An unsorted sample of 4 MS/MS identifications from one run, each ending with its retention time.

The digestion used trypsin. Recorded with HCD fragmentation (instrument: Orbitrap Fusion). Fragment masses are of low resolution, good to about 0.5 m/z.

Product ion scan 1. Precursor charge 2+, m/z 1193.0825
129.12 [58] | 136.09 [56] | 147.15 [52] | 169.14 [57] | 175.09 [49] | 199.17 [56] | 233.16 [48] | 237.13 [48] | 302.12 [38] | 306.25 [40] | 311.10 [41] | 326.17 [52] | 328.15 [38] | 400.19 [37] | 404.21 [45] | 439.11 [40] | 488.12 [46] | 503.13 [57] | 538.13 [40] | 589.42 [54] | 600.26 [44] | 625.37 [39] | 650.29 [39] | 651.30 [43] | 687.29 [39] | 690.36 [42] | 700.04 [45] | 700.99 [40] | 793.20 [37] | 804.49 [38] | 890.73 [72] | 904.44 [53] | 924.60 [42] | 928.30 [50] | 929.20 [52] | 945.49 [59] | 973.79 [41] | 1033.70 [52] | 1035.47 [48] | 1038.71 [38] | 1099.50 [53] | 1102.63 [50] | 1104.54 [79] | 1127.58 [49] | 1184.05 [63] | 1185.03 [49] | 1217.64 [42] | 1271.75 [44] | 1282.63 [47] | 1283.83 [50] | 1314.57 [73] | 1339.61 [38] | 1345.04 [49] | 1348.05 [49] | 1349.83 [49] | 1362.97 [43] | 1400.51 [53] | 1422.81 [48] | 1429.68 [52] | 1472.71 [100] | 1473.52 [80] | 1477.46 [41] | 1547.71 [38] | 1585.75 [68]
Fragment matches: y1 147.15 | y3 404.21 | y9 1102.63 | y10 1217.64 | y11 1314.57 | y13 1472.71 | y14 1585.75 | b3 306.25 | b5 600.26 | b6 687.29 | y1-H2O 129.12 | precursor-H2O 2+ 1184.05 | imm Y 136.09 | y13 iso1 1473.52
Top hit: TGFYMSLIGTPDEQRVADAWK
ID confidence: 99%
tR = 79.7 min

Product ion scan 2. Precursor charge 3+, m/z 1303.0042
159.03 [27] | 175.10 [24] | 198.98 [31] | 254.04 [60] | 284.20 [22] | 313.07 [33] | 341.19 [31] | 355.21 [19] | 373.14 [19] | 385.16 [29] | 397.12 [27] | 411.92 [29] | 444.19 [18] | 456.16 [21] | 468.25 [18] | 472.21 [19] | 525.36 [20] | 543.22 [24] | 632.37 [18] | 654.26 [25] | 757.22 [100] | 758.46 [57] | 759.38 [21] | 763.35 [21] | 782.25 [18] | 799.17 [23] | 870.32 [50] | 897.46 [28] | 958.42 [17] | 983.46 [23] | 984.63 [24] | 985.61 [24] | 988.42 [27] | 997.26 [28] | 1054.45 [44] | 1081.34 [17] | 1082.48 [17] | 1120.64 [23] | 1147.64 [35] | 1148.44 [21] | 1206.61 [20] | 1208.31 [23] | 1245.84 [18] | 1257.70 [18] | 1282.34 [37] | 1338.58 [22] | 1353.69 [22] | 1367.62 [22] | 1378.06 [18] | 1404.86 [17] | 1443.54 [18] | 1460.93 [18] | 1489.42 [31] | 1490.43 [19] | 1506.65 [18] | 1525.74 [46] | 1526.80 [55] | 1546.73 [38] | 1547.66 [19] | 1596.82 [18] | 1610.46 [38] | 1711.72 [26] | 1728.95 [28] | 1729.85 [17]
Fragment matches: y2 284.20 | y6 757.22 | y7 870.32 | y8 983.46 | y9 1054.45 | y13 1525.74 | y13 2+ 763.35 | y14 1596.82 | y24 2+ 1367.62 | y26 2+ 1506.65 | b2 198.98 | b4 341.19 | b6 525.36 | b7 654.26 | b8 782.25 | b17 2+ 958.42 | b25 2+ 1378.06 | y3-H2O 397.12 | b16-NH3 1711.72 | y18-NH3 2+ or y18-H2O 2+ 988.42 | imm W 159.03
Top hit: VVAAAIEQNYDERGIVWPDAIAPFQVAILPMNMHK
ID confidence: 99%
tR = 103.2 min

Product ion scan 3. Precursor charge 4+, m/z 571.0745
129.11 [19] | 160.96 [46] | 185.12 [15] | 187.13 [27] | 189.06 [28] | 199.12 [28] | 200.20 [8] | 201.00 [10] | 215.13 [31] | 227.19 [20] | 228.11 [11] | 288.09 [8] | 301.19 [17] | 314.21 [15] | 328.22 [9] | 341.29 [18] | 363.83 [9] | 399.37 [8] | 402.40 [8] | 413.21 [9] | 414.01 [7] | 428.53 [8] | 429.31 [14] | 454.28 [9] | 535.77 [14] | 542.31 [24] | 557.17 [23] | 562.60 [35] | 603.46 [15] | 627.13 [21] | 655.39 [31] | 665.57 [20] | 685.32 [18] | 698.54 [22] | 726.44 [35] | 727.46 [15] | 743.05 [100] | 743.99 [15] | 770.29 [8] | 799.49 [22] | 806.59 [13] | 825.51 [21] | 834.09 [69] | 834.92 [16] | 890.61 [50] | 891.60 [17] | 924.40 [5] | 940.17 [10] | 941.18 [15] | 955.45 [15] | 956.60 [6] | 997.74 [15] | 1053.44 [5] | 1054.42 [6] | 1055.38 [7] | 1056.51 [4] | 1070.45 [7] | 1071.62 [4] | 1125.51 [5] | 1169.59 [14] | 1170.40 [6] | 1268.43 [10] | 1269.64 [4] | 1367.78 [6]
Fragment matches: y3 301.19 | y4 429.31 | y4 2+ 215.13 | y5 542.31 | y6 655.39 | y6 2+ 328.22 | y7 726.44 | y7 2+ 363.83 | y8 825.51 | y8 2+ 413.21 | y15 2+ 834.09 | y16 2+ 890.61 | y17 2+ 940.17 | y17 3+ 627.13 | y18 2+ 997.74 | y18 3+ 665.57 | y19 3+ 698.54 | b2 189.06 | b3 288.09 | y1-H2O 129.11 | y2-NH3 227.19 | a2 160.96 | y7 iso1 727.46
Top hit: GMVDVIGWRLDDVVALIKGPK
ID confidence: 99%
tR = 102.1 min

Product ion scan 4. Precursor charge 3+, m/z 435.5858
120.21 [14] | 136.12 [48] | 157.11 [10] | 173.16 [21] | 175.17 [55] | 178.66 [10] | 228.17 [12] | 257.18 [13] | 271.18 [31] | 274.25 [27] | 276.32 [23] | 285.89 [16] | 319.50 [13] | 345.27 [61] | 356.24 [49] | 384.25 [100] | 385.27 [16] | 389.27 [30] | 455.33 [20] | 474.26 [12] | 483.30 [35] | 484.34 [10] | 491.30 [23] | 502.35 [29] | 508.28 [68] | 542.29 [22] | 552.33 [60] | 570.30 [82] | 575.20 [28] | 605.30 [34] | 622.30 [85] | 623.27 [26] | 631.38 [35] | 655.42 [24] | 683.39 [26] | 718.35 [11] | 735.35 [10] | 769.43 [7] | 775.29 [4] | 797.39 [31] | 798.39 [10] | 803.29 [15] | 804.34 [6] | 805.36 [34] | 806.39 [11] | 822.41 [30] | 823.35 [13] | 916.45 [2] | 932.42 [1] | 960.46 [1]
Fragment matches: y1 175.17 | y2 274.25 | y3 345.27 | y3 2+ 173.16 | y4 508.28 | y5 622.30 | y6 735.35 | y7 822.41 | y10 2+ 575.20 | b2 271.18 | b3 384.25 | b4 483.30 | b5 570.30 | b5 2+ 285.89 | b6 683.39 | b7 797.39 | b8 960.46 | y1-H2O 157.11 | y2-NH3 257.18 | y4-NH3 491.30 | y6-NH3 718.35 | b5-H2O 552.33 | a3 356.24 | a4 455.33 | a7 769.43 | imm Y 136.12 | b3 iso1 385.27 | b4 iso1 484.34 | y5 iso1 623.27 | b7 iso1 798.39 | y7 iso1 823.35
Top hit: RNIVSLNYAVR
ID confidence: 99%
tR = 30.0 min